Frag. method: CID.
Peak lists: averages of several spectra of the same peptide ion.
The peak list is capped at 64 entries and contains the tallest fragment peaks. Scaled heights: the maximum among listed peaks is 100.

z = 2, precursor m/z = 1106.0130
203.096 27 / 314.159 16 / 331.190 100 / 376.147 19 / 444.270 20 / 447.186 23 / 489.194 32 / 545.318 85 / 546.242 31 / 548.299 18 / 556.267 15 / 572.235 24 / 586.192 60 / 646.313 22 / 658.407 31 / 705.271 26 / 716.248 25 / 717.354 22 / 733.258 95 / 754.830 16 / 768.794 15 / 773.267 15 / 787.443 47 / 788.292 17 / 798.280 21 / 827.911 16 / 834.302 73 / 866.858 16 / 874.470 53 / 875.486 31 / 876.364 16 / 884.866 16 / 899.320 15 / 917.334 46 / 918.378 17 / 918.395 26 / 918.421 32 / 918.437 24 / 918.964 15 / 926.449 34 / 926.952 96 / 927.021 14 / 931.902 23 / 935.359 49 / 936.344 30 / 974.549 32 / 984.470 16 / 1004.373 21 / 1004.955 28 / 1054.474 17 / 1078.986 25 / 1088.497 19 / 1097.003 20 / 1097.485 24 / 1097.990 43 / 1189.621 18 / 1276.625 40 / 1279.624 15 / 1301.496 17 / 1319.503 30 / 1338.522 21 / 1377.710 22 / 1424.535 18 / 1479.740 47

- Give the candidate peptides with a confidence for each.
  EDDPEFTTSDTVSELTIKPS (0.99)

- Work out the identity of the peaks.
  203.10 y2 | 331.19 y3 | 444.27 y4 | 545.32 y5 | 658.41 y6 | 787.44 y7 | 874.47 y8 | 1189.62 y11 | 1276.63 y12 | 1377.71 y13 | 926.45 y17^2 | 586.19 b5 | 733.26 b6 | 834.30 b7 | 935.36 b8 | 1424.54 b13 | 1004.96 b18^2 | 314.16 y3-NH3 | 917.33 b8-H2O | 1004.37 b9-H2O | 1319.50 b12-H2O | 1097.00 parent-H2O^2 | 1097.49 parent-NH3^2 | 489.19 internal DPEF | 875.49 y8 isotope | 1097.99 parent-NH3^2 isotope

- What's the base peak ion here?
  The ion y3 accounts for m/z 331.190: the last 3 residues (KPS), charge 1+.

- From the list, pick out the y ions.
  y2, y3, y4, y5, y6, y7, y8, y11, y12, y13 and y17.

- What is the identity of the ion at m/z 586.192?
  m/z 586.192 is labelled b5, which refers to the first 5 residues (EDDPE), charge 1+.